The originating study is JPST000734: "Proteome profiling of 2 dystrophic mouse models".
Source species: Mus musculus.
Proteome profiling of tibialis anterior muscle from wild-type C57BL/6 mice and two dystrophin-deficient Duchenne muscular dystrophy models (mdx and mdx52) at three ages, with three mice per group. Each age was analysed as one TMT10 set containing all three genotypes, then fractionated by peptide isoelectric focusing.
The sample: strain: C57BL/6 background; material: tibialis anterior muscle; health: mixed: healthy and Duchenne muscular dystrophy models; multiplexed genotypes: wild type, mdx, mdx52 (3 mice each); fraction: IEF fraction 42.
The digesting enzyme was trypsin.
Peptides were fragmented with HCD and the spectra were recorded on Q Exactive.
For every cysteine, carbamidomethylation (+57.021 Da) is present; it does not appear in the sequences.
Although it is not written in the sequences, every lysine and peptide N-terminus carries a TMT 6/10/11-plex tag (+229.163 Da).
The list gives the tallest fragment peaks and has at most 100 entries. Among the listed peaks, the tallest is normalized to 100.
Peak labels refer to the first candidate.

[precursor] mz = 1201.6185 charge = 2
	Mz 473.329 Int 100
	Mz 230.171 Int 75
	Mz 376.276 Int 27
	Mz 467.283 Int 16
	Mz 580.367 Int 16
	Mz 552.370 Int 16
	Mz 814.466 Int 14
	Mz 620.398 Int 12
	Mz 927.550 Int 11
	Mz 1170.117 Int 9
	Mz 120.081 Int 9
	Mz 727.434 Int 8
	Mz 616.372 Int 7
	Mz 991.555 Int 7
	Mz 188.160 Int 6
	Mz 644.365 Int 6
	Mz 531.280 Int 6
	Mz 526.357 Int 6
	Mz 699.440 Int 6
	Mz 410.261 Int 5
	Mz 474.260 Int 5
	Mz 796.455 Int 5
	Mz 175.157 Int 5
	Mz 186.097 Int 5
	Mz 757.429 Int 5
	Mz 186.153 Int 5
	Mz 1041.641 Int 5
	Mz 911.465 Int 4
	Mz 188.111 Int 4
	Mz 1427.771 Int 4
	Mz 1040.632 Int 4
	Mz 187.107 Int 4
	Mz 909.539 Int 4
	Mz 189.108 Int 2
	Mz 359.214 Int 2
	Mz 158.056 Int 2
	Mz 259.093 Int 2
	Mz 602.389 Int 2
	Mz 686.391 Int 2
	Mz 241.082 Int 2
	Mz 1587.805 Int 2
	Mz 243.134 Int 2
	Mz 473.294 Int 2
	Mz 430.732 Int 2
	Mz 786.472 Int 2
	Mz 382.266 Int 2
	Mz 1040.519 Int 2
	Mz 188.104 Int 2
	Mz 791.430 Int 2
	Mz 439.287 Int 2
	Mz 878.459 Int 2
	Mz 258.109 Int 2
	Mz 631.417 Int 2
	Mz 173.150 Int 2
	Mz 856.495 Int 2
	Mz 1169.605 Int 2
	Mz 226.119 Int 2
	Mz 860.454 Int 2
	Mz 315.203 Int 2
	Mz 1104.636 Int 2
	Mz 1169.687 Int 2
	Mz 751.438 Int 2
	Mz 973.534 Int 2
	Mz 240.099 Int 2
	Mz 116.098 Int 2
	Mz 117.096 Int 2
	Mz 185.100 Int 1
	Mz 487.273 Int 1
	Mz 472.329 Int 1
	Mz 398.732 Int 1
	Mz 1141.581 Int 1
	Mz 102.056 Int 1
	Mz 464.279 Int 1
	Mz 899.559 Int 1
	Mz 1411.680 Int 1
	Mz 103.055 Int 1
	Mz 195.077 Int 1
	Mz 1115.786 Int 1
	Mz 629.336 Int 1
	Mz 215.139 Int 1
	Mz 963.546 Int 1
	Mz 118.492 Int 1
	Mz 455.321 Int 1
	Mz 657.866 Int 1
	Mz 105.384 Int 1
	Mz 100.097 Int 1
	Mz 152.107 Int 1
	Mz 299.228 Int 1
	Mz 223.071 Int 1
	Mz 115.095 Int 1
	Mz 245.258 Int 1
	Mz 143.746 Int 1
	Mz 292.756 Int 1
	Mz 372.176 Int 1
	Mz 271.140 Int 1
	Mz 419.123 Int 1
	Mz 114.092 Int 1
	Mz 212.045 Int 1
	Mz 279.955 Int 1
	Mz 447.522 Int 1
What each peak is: 376.276 is y1 +K | 473.329 is y2 +P | 620.398 is y3 +F | 751.438 is y4 +M | 911.465 is y5 +C | 1040.519 is y6 +E | 1411.680 is y9 +LEE | 474.260 is b2 +PM[Oxidation] | 531.280 is b3 +G | 644.365 is b4 +I | 791.430 is b5 +F | 878.459 is b6 +S | 991.555 is b7 +I | 1104.636 is b8 +L | 455.321 is y2-H2O | 602.389 is y3-H2O | 410.261 is b2-CH4SO | 467.283 is b3-CH4SO | 580.367 is b4-CH4SO | 727.434 is b5-CH4SO | 814.466 is b6-CH4SO | 860.454 is b6-H2O | 927.550 is b7-CH4SO | 973.534 is b7-H2O | 1040.632 is b8-CH4SO | 1427.771 is b11-CH4SO | 1587.805 is b12-CH4SO | 299.228 is a1 | 616.372 is a4 | 372.176 is internal LEE | 419.123 is internal EEC | 102.056 is imm(E) | 120.081 is imm(F) | 230.171 is intact tag | 1041.641 is b8-CH4SO iso1
Proposed sequence: PM[Oxidation]GIFSILEEECMFPK - 0.85; alternatively P[Oxidation]MGIFSILEEECMFPK - 0.15
The peaks do not settle the modification site.
Chemical formula: C103[13C]8H174N20[15N]2O30S3 | Calculated mass: 2401.2137 Da | Precursor mass error: +3.6 ppm | Bond coverage: 13 of 15 | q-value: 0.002 | Order taken from the database: P1-M2